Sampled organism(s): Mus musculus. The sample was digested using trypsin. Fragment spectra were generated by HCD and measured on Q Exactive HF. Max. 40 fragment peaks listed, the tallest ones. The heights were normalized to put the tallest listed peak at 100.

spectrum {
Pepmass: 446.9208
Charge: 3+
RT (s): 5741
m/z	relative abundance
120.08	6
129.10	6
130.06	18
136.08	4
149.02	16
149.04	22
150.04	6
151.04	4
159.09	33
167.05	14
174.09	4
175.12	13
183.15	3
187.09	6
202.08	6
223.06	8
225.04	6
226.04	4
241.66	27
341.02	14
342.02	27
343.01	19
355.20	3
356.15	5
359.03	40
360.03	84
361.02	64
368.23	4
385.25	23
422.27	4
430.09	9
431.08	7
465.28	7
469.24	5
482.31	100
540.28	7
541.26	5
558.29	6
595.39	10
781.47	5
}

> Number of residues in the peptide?
A total of 12 residues.

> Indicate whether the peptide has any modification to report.
No modifications to list.

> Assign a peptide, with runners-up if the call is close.
NSATLAWLPPLR - 99%

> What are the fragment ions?
imm W	159.09
a2	174.09
y1	175.12
b2	202.08
y4^2	241.66
b4-18	356.15
y3-17	368.23
y3	385.25
y4-17	465.28
b5-18	469.24
y4	482.31
b6-18	540.28
b6-17	541.26
b6	558.29
y5	595.39
y6	781.47

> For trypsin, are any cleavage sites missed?
Missed sites: 0.

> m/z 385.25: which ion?
Identity of m/z 385.25: y3 - the last 3 residues (PLR), charge 1+.